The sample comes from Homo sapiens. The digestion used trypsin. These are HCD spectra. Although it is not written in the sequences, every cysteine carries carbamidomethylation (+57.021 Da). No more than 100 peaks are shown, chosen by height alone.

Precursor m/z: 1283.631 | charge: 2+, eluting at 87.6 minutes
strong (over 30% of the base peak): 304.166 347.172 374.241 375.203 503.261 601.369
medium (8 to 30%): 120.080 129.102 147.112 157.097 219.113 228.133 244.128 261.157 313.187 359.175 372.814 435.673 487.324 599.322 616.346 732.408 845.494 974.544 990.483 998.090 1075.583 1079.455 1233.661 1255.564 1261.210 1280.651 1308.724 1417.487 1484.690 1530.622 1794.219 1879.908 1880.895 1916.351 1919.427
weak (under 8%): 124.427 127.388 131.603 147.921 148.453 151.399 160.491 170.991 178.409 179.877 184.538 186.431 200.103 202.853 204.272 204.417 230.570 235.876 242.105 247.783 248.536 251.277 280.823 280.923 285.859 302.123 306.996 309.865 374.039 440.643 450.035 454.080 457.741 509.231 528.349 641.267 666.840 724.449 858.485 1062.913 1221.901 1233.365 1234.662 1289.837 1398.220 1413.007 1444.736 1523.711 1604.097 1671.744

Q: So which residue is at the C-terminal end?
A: That is lysine (K).

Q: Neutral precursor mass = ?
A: That works out to 2565.247 Da: (m/z − 1.00728) × 2.

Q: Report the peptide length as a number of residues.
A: 23 amino acid residues.

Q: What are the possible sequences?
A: (carb)-LFAQLAGDDMEVSATELMNILNK
Reliability: firm

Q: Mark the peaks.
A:
- imm F, 120.080
- a1, 129.102
- y1, 147.112
- b1, 157.097
- AQ internal, 200.103
- FA internal, 219.113
- NI internal, 228.133
- y2-NH3, 244.128
- y2, 261.157
- b2, 304.166
- AQL internal, 313.187
- FAQ internal, 347.172
- LMN internal, 359.175
- y3, 374.241
- b3, 375.203
- y4, 487.324
- b4, 503.261
- b5-NH3, 599.322
- y5, 601.369
- b5, 616.346
- y6, 732.408
- y7, 845.494
- y8, 974.544
- y9, 1075.583
- y11, 1233.661
- y11 13C, 1234.662
- y13-NH3, 1444.736

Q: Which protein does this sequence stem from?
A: Calpain small subunit 1 (CAPNS1, P04632), residues 104 to 126.

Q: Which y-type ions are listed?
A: y1, y2, y3, y4, y5, y6, y7, y8, y9 and y11.

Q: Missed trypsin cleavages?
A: No missed sites.

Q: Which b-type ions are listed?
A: b1, b2, b3, b4 and b5.